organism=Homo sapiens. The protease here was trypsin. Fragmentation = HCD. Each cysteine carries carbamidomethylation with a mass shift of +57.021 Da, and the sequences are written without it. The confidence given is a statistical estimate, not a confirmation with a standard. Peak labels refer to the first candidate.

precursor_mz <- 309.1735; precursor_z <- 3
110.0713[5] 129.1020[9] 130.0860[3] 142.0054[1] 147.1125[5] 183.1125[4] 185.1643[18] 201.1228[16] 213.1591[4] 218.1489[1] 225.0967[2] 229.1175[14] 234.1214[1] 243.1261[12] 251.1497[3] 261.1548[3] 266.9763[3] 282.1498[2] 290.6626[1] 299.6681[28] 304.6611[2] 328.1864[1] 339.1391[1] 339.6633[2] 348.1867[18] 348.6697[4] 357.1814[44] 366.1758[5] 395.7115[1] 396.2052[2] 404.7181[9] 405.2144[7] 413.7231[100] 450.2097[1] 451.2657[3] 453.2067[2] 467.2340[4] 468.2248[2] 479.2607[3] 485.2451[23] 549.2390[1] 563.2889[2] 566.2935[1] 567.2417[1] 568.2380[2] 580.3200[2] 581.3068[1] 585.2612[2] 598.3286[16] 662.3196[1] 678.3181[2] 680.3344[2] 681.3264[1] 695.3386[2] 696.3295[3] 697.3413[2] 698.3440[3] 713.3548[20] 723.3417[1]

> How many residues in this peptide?
8 residues.

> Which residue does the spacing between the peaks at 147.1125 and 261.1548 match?
Gap: 114.0423 | Match: asparagine (N) | Residue mass: 114.0429

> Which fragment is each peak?
y1: 147.1125
y2: 261.1548
y3: 348.1867
y4: 485.2451
y4^2: 243.1261
y5: 598.3286
y5^2: 299.6681
y6: 713.3548
y6^2: 357.1814
y7^2: 413.7231
b2: 213.1591
b3: 328.1864
y1-18: 129.1020
y1-17: 130.0860
y4-18: 467.2340
y4-18^2: 234.1214
y5-18: 580.3200
y5-17: 581.3068
y5-18^2: 290.6626
y6-18: 695.3386
y6-17: 696.3295
y6-17^2: 348.6697
y7-18^2: 404.7181
y7-17^2: 405.2144
a2: 185.1643
internal LD-28: 201.1228
internal HS: 225.0967
internal LD: 229.1175
internal LH: 251.1497
internal HSN: 339.1391
internal DLH: 366.1758
internal DLHS: 453.2067
internal LDLH: 479.2607
imm(H): 110.0713

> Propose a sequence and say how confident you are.
* VLDLHSNK: 99%

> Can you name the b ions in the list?
b2 and b3.